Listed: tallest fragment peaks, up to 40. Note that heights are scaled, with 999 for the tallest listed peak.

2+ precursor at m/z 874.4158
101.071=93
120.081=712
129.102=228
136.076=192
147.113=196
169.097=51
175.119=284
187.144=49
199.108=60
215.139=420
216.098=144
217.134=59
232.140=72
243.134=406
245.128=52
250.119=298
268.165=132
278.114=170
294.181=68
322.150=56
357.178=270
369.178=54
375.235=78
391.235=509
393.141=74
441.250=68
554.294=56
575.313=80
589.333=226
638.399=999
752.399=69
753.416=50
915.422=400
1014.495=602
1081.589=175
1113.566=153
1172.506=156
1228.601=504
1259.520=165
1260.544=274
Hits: {"LENYDVVM(diox)YPTPFK": "90%"}
Chemical formula: C81H118N16O25S
Precursor error: -0.2 ppm
From protein: Acetyl-CoA carboxylase, putative (Tb08.10K10.720, Q57YR7)
Protein positions: 1169-1182
Species: Trypanosoma brucei
Residues whose order the peaks leave open: L1-E2, P10-T11
Marked peaks:
101.071=93 [n/a]
120.081=712 [imm. F]
129.102=228 [y1-H2O]
136.076=192 [imm. Y]
147.113=196 [y1]
169.097=51 [n/a]
175.119=284 [n/a]
187.144=49 [n/a]
199.108=60 [int PT]
215.139=420 [a2]
216.098=144 [n/a]
217.134=59 [int PF-CO]
232.140=72 [n/a]
243.134=406 [b2]
245.128=52 [int PF]
250.119=298 [int NY-CO]
268.165=132 [n/a]
278.114=170 [int NY]
294.181=68 [y2]
322.150=56 [n/a]
357.178=270 [b3]
369.178=54 [n/a]
375.235=78 [n/a]
391.235=509 [y3]
393.141=74 [int NYD]
441.250=68 [n/a]
554.294=56 [n/a]
575.313=80 [n/a]
589.333=226 [y5]
638.399=999 [n/a]
752.399=69 [y6]
753.416=50 [n/a]
915.422=400 [y7]
1014.495=602 [y8]
1081.589=175 [n/a]
1113.566=153 [y9]
1172.506=156 [n/a]
1228.601=504 [y10]
1259.520=165 [n/a]
1260.544=274 [n/a]

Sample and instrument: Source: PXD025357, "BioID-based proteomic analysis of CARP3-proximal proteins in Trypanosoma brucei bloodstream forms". The sample derives from Trypanosoma brucei. Recorded for this sample: material: cells; time: bloodstream form. Proteolysis: trypsin. Data were collected on Q Exactive. Note that fragments of known charge are reported as if singly charged.